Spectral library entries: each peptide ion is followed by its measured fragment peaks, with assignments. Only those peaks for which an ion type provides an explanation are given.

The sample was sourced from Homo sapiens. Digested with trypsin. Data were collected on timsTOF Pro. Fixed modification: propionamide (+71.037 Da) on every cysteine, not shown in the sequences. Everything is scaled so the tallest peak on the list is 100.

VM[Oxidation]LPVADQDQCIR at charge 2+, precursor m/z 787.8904
247.113	34 (b(2))
360.196	46 (b(3))
556.324	22 (b(5))
572.299	10 (y(4)-H2O)
608.294	77 (y(10) 2+)
626.281	11 (int(PVADQD))
664.838	47 (y(11) 2+)
705.340	13 (y(5))
833.391	22 (y(6))
948.418	15 (y(7))
1019.455	43 (y(8))
1215.579	100 (y(10))
1328.650	10 (y(11))
1329.661	16 (y(11) iso1)
Confidence: 99%

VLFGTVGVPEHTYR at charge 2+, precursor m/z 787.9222
360.235	25 (b(3))
417.247	8 (b(4))
439.234	7 (y(3))
442.224	6 (y(7)-H2O 2+)
518.305	27 (b(5))
529.282	15 (y(9) 2+)
599.359	12 (b(6)-H2O)
608.311	7 (y(11) 2+)
656.379	8 (b(7)-H2O)
681.841	23 (y(12) 2+)
755.454	18 (b(8)-H2O)
784.365	8 (y(6)-H2O)
802.383	100 (y(6))
901.453	8 (y(7))
958.474	68 (y(8))
1057.533	20 (y(9))
1215.618	16 (y(11))
1362.696	7 (y(12))
Confidence: 99%